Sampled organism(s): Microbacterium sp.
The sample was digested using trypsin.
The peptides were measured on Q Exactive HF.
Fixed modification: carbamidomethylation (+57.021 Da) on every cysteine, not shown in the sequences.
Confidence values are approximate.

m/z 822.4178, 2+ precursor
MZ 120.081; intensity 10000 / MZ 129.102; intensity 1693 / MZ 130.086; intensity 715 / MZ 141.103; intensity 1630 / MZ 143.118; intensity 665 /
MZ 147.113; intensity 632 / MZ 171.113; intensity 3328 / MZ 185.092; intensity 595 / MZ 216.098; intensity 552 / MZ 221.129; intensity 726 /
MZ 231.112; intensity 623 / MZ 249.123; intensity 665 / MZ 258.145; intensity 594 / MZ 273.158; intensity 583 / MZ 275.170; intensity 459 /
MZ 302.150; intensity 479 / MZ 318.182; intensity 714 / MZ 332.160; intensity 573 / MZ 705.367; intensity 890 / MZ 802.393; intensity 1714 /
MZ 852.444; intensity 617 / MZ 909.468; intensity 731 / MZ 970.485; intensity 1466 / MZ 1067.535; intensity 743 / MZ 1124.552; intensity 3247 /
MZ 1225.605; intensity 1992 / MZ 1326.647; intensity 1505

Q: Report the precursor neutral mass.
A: Result 1642.821 Da; calc: (m/z − 1.00728) × 2.

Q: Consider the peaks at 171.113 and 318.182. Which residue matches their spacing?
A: The residue matching the gap of 147.069 is phenylalanine (F), residue mass 147.068.

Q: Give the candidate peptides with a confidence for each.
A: VAFTTGGTGFTTDLQK (confidence 99%)

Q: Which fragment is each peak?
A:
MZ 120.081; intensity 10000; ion Imm-F / MZ 129.102; intensity 1693; ion y1-H2O / MZ 130.086; intensity 715; ion y1-NH3 / MZ 141.103; intensity 1630; ion unassigned / MZ 143.118; intensity 665; ion a2 /
MZ 147.113; intensity 632; ion y1 / MZ 171.113; intensity 3328; ion b2 / MZ 185.092; intensity 595; ion unassigned / MZ 216.098; intensity 552; ion internal-TGG / MZ 221.129; intensity 726; ion internal-FT-CO /
MZ 231.112; intensity 623; ion internal-FT-H2O / MZ 249.123; intensity 665; ion internal-FT / MZ 258.145; intensity 594; ion y2-NH3 / MZ 273.158; intensity 583; ion unassigned / MZ 275.170; intensity 459; ion y2 /
MZ 302.150; intensity 479; ion unassigned / MZ 318.182; intensity 714; ion b3 / MZ 332.160; intensity 573; ion unassigned / MZ 705.367; intensity 890; ion y6 / MZ 802.393; intensity 1714; ion unassigned /
MZ 852.444; intensity 617; ion y7 / MZ 909.468; intensity 731; ion y8 / MZ 970.485; intensity 1466; ion unassigned / MZ 1067.535; intensity 743; ion y10 / MZ 1124.552; intensity 3247; ion y11 /
MZ 1225.605; intensity 1992; ion y12 / MZ 1326.647; intensity 1505; ion y13